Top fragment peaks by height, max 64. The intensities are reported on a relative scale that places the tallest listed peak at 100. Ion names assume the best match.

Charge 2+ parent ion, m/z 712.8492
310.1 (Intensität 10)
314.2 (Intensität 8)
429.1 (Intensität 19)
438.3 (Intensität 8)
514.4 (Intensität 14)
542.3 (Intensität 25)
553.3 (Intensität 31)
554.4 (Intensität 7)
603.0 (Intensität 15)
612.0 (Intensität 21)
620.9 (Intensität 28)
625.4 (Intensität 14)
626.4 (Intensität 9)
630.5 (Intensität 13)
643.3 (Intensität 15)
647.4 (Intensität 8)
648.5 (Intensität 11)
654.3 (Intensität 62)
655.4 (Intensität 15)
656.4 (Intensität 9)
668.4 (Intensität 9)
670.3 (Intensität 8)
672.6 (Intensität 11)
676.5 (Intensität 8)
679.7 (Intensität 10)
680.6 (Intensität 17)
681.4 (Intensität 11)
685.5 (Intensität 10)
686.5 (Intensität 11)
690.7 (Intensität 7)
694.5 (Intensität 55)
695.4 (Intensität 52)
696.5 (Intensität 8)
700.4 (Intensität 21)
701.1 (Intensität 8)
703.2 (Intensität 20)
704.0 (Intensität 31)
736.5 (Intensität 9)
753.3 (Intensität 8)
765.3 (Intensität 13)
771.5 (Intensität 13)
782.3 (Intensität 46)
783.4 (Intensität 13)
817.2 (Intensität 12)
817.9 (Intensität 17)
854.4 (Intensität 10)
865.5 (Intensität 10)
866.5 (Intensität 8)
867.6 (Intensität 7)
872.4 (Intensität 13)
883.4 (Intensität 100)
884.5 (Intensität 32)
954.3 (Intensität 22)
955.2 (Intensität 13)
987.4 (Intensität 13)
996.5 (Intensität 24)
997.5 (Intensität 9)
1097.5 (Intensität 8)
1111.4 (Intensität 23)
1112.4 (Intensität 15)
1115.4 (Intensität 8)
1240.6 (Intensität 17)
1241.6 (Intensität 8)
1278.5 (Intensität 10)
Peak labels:
y2: 310.1
y3: 438.3
y4: 553.3
y5: 654.3
y6: 782.3
y7: 883.4
y8: 996.5
y9: 1111.4
y10: 1240.6
y10++: 620.9
b3: 314.2
b4: 429.1
b5: 542.3
b6: 643.3
b7: 771.5
b8: 872.4
b9: 987.4
b10: 1115.4
b11: 1278.5
y6-NH3: 765.3
b7-H2O: 753.3
b8-H2O: 854.4
b10-H2O: 1097.5
a5: 514.4
precursor-H2O++: 704.0
y4 iso1: 554.4
y5 iso1: 655.4
y6 iso1: 783.4
y7 iso1: 884.5
y8 iso1: 997.5
y9 iso1: 1112.4
y10 iso1: 1241.6
Putative peptide: LAEDLTQTDQYK, 99%
Modifications: none; Molecular formula: C61H97N15O24; Calculated mass: 1423.6831 Da; Intensity explained: 58%; Bond coverage: 10 of 11; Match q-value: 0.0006; Measured neutral mass: 1423.684 Da

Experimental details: Proteins were cut into peptides with trypsin. Acquisition: CID on LTQ Orbitrap Velos. The fragment scans are low resolution (about ±0.5 m/z).